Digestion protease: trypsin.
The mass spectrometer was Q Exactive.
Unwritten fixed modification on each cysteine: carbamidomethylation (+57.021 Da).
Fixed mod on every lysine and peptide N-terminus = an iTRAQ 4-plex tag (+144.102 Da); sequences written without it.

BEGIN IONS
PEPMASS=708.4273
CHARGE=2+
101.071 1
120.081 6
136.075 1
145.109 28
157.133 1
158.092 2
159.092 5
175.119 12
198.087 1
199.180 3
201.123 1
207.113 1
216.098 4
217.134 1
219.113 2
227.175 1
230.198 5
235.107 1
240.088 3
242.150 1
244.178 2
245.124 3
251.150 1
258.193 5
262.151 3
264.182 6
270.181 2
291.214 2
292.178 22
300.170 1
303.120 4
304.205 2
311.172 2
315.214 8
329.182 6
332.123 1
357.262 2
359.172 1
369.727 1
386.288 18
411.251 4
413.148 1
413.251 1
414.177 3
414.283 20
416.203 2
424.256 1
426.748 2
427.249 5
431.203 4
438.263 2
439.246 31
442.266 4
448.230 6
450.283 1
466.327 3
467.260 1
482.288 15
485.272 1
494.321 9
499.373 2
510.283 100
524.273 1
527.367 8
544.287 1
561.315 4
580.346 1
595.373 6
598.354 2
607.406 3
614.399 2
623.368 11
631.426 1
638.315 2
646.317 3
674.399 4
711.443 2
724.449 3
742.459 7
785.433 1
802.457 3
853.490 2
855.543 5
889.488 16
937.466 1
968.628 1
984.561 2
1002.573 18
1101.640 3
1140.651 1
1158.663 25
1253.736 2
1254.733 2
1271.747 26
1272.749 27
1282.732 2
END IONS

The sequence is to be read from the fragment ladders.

The precursor at m/z 708.4273, charge 2+, has a neutral mass of 1414.840 Da.

y series, read from the C-terminus, beginning at water plus a proton (19.018):
y1 175.119: +156.101 = R
y2 262.151: +87.032 = S
y3 448.230: +186.079 = W
y4 561.315: +113.085 = L/I
y5 674.399: +113.084 = L/I
y6 802.457: +128.058 = Q
y7 889.488: +87.031 = S
y8 1002.573: +113.085 = L/I
y9 1101.640: +99.067 = V
y10 1158.663: +57.023 = G
Difference between MH+ and the last y ion: 257.18 = L/I with the terminal +144.10

b series, N-terminal residue first, counted from a proton (1.007):
b1 258.193: +257.186 = L/I with the terminal +144.10
b2 315.214: +57.021 = G
b3 414.283: +99.069 = V
b4 527.367: +113.084 = L/I
b5 614.399: +87.032 = S
b6 742.459: +128.060 = Q
b7 855.543: +113.084 = L/I
b8 968.628: +113.085 = L/I
The gap from the last b ion to the whole peptide (MH+, less water) is 429.21, which corresponds to a gap of unknown composition

The spectrum is assigned to LGVLSQLIWSR, calculated mass 1414.842 Da. Telling L from I takes more than these masses.

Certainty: 99%
Fragment assignments:
| m/z | ion |
|---|---|
| 145.109 | cleaved tag |
| 1158.663 | y10 |
| 414.283 | b3 |
| 386.288 | a3 |
| 1002.573 | y8 |
| 889.488 | y7 |
| 175.119 | y1 |
| 315.214 | b2 |
| 527.367 | b4 |
| 742.459 | b6 |
| 329.182 | int. LSQ |
| 448.230 | y3 |
| 230.198 | a1 |
| 159.092 | imm. W |
| 855.543 | b7 |
| 258.193 | b1 |
| 431.203 | y3-NH3 |
| 561.315 | y4 |
| 442.266 | int. LSQL |
| 674.399 | y5 |
| 245.124 | y2-NH3 |
| 802.457 | y6 |
| 1101.640 | y9 |
| 262.151 | y2 |
| 724.449 | b6-H2O |
| 614.399 | b5 |
| 158.092 | y1-NH3 |
| 311.172 | int. LSQ-H2O |
| 499.373 | a4 |
| 270.181 | int. GVL |
| 984.561 | y8-H2O |
| 101.071 | imm. Q |
| 1140.651 | y10-H2O |
| 785.433 | y6-NH3 |
| 544.287 | y4-NH3 |
| 968.628 | b8 |